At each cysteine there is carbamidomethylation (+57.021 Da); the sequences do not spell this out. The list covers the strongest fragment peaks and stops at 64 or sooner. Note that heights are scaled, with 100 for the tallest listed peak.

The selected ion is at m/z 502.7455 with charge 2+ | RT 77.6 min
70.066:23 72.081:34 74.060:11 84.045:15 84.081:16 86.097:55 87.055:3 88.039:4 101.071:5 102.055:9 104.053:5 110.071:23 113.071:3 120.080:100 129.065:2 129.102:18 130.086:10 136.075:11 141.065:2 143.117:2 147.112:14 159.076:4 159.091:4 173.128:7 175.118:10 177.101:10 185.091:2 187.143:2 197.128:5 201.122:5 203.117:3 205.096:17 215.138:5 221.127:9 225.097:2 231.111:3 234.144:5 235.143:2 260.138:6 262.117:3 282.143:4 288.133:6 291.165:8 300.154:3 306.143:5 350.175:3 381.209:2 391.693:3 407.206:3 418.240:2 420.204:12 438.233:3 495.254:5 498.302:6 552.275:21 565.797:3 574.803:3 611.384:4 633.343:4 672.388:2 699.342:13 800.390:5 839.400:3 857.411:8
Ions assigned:
F immonium	120.08
y6	552.28
y1-H2O	129.10
b2	205.10
K-NH3 immonium	84.08
y1	147.11
y7	699.34
y9-H2O²⁺	420.20
T immonium	74.06
a2	177.10
y1-NH3	130.09
y3	291.17
y9	857.41
b3-H2O	288.13
b3	306.14
y2	234.14
y5	495.25
y8	800.39
int. GT	159.08
int. FGG	262.12
y9-H2O	839.40
y8-H2O²⁺	391.69
y7²⁺	350.18
y4	438.23
int. GT-H2O	141.07
Plausible peptides:
  FGTFGGFGSK 99%
Molecular formula: C48H65N11O13 | Error: +0.1 ppm | Intensity explained: 51% | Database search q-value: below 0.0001 | From protein: AHNAK nucleoprotein (AHNAK, A0A671VWS5) | Organism: Sparus aurata | Measured neutral mass: 1003.476 Da

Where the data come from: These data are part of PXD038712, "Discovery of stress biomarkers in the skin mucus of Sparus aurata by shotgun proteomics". The material is from Sparus aurata. Skin mucus diluted, solubilised with DTT/EDTA buffer, cleaned up with a 2D clean-up kit, SP3 preparation, trypsin/LysC digestion; nanoLC C18 (50 cm) on Q Exactive, positive DDA top-10 HCD. Sample details: material: skin mucus; treatment: hypoxia. The digesting enzyme was trypsin. MS used: Q Exactive.